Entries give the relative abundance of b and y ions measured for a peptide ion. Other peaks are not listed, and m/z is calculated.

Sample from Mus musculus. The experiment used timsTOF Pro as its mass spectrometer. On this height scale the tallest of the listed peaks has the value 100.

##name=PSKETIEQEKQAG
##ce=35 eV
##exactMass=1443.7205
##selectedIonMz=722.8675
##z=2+
M/Z	I(rel)	Ion
313.187	50	b3
403.230	52	y4
442.230	19	b4
532.273	87	y5
543.277	61	b5
656.361	62	b6
660.331	62	y6
785.404	54	b7
789.374	100	y7
902.458	63	y8
913.463	28	b8
1003.505	19	y9
1042.505	24	b9
$$$$

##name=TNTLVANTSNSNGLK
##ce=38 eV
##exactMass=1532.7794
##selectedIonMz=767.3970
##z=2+
M/Z	I(rel)	Ion
317.146	100	b3
430.230	69	b4
529.298	59	b5
600.335	72	b6
719.368	60	y7
934.459	78	y9
1005.496	82	y10
1104.564	87	y11
$$$$

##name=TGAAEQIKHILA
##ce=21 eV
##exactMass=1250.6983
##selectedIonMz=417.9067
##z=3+
M/Z	I(rel)	Ion
301.151	30	b4
316.223	13	y3
411.763	24	y7++
453.282	56	y4
468.749	48	b9++
476.285	53	y8++
511.803	36	y9++
525.291	80	b10++
547.322	100	y10++
558.252	30	b6
575.833	73	y11++
581.377	17	y5
581.833	20	b11++
671.336	14	b7
694.461	25	y6
799.431	26	b8
822.520	19	y7
936.490	28	b9
951.562	29	y8
1022.599	14	y9
1049.574	5	b10
$$$$